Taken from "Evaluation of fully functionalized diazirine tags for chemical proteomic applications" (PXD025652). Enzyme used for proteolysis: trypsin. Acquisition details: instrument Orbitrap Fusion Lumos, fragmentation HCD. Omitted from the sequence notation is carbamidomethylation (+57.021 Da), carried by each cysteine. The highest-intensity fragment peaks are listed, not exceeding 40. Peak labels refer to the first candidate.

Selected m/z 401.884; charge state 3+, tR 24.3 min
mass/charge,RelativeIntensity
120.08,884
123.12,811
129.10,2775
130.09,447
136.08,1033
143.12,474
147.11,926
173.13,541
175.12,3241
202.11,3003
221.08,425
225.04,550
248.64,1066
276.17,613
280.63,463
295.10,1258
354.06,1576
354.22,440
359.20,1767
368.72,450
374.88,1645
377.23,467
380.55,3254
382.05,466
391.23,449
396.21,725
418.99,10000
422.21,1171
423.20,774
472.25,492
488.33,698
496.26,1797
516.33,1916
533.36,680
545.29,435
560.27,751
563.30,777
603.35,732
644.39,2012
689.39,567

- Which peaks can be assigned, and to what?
  175.12  y1 +R
276.17  y2 +T
423.20  y3 +M[Oxidation]
560.27  y4 +H
280.63  y4^2
516.33  b4
644.39  b5 +Q
391.23  b6^2 +H
359.20  y3-CH4SO
496.26  y4-CH4SO
248.64  y4-CH4SO^2
120.08  b2-NH3^2
488.33  a4
380.55  parent-CH4SO^3
396.21  parent-NH3^3

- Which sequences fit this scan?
  RVFLQHM[Oxidation]TR
Assignment confidence: 99%

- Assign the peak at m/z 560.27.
  m/z 560.27, ion y4, the last 4 residues (HMTR), charge 1+.